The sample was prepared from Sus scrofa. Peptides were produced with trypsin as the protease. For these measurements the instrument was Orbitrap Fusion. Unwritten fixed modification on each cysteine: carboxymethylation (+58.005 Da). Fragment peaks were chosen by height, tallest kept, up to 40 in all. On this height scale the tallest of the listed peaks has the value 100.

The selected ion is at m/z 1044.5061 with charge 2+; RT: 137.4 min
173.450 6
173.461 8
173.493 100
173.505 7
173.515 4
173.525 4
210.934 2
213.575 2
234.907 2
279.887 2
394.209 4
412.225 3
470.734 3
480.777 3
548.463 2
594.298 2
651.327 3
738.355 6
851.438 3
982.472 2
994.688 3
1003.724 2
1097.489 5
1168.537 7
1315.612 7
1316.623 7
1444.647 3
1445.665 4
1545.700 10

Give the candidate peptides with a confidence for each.
AGTLSITEFADMLSGSAGGFR (confident)

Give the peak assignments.
412.23 is b_5-H2O; 594.30 is y_6; 651.33 is y_7; 738.36 is y_8; 851.44 is y_9; 982.47 is y_10; 1097.49 is y_11; 1168.54 is y_12; 1315.61 is y_13; 1316.62 is y_13 13C; 1444.65 is y_14; 1545.70 is y_15

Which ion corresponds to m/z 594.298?
m/z 594.298 is identified as y_6, representing the last 6 residues (SAGGFR), charge 1+.

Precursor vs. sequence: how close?
The m/z calculates to 1044.5070, so the error is -0.8 ppm.

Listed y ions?
y6, y7, y8, y9, y10, y11, y12, y13, y14 and y15.

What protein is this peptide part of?
Plectin (A0A8D0NHE9), residues 4983 to 5003; the same sequence is also encoded elsewhere (other genes: 29).